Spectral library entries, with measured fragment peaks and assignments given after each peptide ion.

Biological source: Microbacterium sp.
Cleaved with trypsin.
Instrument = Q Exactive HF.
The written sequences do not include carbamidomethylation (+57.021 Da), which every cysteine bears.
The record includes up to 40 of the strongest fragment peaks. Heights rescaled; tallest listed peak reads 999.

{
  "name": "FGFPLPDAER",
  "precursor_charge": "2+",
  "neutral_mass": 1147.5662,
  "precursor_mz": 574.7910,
  "mass": [86.097, 102.055, 110.072, 120.081, 129.101, 175.119, 177.102, 183.149, 205.097, 211.143, 213.815, 217.134, 245.129, 352.164, 375.197, 587.278, 700.356, 797.254, 797.415],
  "i": [212, 19, 66, 999, 19, 125, 23, 248, 150, 130, 26, 20, 20, 16, 99, 358, 51, 24, 484],
  "ann": ["imm. L/I", "imm. E", "", "imm. F", "", "y1", "a2", "int(PL-CO)", "b2", "int(PL)", "", "int(FP-CO)", "int(FP)", "b3", "y3", "y5", "y6", "", "y7"]
}
Estimated probability: 99%

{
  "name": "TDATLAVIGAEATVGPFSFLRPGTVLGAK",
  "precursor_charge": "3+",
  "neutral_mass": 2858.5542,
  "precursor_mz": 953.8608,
  "mass": [201.087, 215.139, 217.082, 258.108, 268.165, 270.108, 275.171, 284.196, 286.175, 288.118, 329.146, 357.214, 367.234, 371.154, 388.255, 389.163, 412.181, 430.191, 454.229, 466.229, 472.242, 484.240, 502.251, 511.251, 537.268, 555.278, 573.290, 624.335, 654.347, 672.358, 742.445, 898.546, 1038.567, 1096.565, 1245.730, 1489.846, 1529.890, 1546.874, 1645.935, 1746.987],
  "i": [73, 74, 330, 79, 172, 200, 261, 173, 207, 284, 77, 82, 81, 386, 151, 277, 80, 91, 75, 167, 150, 357, 162, 205, 68, 442, 425, 186, 338, 295, 297, 149, 181, 152, 77, 436, 78, 999, 236, 164],
  "ann": ["int(AE)", "int(TL)", "b2", "int(GAE)", "", "b3-H2O", "y3", "int(LAV)", "y6-NH3^2+", "b3", "int(GAEA)", "int(ATLA)", "", "b4-H2O", "y4", "b4", "", "", "", "", "", "b5-H2O", "b5", "", "", "b6-H2O", "b6", "", "b7-H2O", "b7", "y8", "y9", "", "", "y12", "y14", "", "y15", "y16", "y17"]
}
Estimated probability: 99%

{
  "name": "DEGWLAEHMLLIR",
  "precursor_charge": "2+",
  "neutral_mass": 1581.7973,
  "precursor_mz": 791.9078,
  "mass": [110.072, 120.081, 129.103, 159.092, 175.119, 216.115, 217.082, 244.108, 245.076, 302.098, 401.287, 460.183, 488.179, 514.375, 529.274, 645.414, 782.470, 911.514, 982.555, 1095.632],
  "i": [69, 219, 71, 999, 326, 99, 85, 212, 234, 316, 75, 97, 111, 62, 109, 91, 407, 300, 741, 550],
  "ann": ["imm. H", "", "", "imm. W", "y1", "int(GW-CO)", "a2", "int(GW)", "b2", "b3", "y3", "a4", "b4", "y4", "", "y5", "y6", "y7", "y8", "y9"]
}
Estimated probability: 99%

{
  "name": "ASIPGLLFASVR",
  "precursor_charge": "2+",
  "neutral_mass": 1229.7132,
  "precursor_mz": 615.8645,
  "mass": [86.097, 127.087, 141.067, 155.082, 159.076, 175.119, 240.170, 254.150, 268.165, 353.253, 361.216, 381.249, 432.259, 579.327, 692.406, 805.490, 862.516, 959.569],
  "i": [999, 23, 18, 304, 25, 74, 21, 104, 255, 81, 27, 32, 108, 306, 241, 99, 214, 700],
  "ann": ["imm. L/I", "int(PG-CO)", "b2-H2O", "int(PG)", "b2", "y1", "", "b3-H2O", "int(IPG)", "", "y3", "int(IPGL)", "y4", "y5", "y6", "y7", "y8", "y9"]
}
Estimated probability: 99%